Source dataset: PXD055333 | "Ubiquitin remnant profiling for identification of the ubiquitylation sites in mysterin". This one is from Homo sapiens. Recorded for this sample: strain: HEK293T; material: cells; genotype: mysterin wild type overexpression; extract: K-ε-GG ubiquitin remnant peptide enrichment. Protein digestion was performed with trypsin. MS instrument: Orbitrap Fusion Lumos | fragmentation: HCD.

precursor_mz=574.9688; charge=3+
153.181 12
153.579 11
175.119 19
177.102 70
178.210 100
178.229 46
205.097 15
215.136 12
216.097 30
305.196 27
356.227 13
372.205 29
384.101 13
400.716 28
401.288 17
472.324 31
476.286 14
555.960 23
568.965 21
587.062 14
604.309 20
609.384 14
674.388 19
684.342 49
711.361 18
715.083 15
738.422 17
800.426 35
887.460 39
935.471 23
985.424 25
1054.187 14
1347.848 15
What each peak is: [(175.119, "y1 +R"), (401.288, "y3 +LL"), (472.324, "y4 +A"), (609.384, "y5 +H"), (305.196, "y5^2+"), (738.422, "y6 +E"), (684.342, "y11^2+"), (356.227, "b2 +K(gg)I"), (568.965, "parent-H2O^3+")]
Candidate: K(gg)IHEEFSEHALLR [almost certain, 99%]
Chemical formula: C76H119N23O23
Calculated monoisotopic mass: 1721.8849 Da
Share of listed intensity explained: 24%
Cleavages seen: 6 of 12
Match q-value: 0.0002
Species: Homo sapiens
Precursor neutral mass: 1721.885 Da
Stretches of unproven order: K1-I2, H3-S7